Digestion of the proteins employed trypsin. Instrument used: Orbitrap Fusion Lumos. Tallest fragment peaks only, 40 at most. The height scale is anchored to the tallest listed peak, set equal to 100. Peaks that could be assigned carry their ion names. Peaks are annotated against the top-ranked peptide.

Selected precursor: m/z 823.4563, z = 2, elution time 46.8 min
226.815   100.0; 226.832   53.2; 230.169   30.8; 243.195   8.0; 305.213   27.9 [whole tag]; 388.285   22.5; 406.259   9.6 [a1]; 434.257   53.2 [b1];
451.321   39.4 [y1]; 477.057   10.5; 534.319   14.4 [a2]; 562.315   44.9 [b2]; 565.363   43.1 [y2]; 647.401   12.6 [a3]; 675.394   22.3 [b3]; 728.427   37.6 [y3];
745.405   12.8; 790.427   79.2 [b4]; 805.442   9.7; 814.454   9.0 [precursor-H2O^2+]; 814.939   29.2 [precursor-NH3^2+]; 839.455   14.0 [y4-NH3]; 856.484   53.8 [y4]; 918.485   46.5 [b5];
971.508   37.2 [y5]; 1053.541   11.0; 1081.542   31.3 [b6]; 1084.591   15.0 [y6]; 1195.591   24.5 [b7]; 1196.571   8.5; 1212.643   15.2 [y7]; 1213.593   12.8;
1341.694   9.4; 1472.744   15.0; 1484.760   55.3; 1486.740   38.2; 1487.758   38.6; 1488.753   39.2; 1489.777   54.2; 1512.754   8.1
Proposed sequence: (tmtpro)-EQIN(deam)QYNK(tmtpro)
Estimated confidence: confident
Modified residues: a TMTpro tag on the N-terminus, deamidation on N4 and a TMTpro tag on K8 | Elemental formula: C60[13C]14H118N14[15N]4O23 | Intensity explained: 55% | Cleavages seen: 7 of 7 | Protein: ATP synthase subunit alpha (atpA, Q6MGM5) | Measured neutral mass: 1644.898 Da | Order not shown by the fragments: none